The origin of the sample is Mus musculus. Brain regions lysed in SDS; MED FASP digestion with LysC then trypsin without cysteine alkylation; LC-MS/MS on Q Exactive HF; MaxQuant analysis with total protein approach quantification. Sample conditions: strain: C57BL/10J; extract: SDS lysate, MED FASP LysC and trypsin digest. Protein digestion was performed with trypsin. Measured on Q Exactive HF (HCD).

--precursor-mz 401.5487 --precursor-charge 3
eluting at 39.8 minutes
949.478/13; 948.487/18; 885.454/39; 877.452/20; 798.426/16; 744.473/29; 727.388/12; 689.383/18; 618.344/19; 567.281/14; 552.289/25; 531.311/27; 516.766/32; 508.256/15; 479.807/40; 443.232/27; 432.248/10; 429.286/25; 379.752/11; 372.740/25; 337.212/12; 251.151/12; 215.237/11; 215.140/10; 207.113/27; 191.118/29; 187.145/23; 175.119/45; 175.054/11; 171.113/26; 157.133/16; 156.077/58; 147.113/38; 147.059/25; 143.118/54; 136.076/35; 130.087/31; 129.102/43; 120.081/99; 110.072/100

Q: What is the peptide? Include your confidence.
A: VAFSAIRSTNH
Confidence: firm

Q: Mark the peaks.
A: 156.077: y1, 727.388: y6, 798.426: y7, 885.454: y8, 443.232: y8^2, 516.766: y9^2, 552.289: y10^2, 171.113: b2, 508.256: y9-NH3^2, 143.118: a2, 110.072: immonium H, 120.081: immonium F